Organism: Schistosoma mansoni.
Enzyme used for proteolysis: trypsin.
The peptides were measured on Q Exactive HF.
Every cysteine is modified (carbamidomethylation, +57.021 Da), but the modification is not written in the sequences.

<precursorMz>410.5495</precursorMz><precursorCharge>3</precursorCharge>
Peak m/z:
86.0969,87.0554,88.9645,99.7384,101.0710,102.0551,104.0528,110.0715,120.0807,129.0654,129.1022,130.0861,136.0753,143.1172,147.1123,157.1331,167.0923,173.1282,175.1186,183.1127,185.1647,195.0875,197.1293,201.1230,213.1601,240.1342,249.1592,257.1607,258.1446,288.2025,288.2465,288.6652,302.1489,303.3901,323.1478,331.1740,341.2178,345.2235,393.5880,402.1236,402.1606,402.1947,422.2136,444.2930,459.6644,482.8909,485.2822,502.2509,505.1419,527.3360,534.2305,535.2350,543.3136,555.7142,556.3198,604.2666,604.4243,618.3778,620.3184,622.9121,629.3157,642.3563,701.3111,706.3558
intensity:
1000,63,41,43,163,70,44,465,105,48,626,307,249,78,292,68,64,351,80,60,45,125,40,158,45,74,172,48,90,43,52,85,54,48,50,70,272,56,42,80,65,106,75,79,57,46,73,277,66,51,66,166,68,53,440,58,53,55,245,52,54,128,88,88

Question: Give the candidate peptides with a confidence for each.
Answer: IVSSNQVPEEK
Reliability: 98%

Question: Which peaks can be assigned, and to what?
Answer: 86.0969 (imm. L/I); 87.0554 (imm. N); 101.0710 (imm. Q); 102.0551 (imm. E); 129.1022 (y1-H2O); 130.0861 (y1-NH3); 147.1123 (y1); 185.1647 (a2); 213.1601 (b2); 258.1446 (y2-H2O); 422.2136 (y7(2+)); 502.2509 (y4); 629.3157 (b6)

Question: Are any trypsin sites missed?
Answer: None.

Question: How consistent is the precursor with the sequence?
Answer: The computed m/z is 410.5506; the error is therefore -2.6 ppm.

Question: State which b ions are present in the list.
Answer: b2 and b6.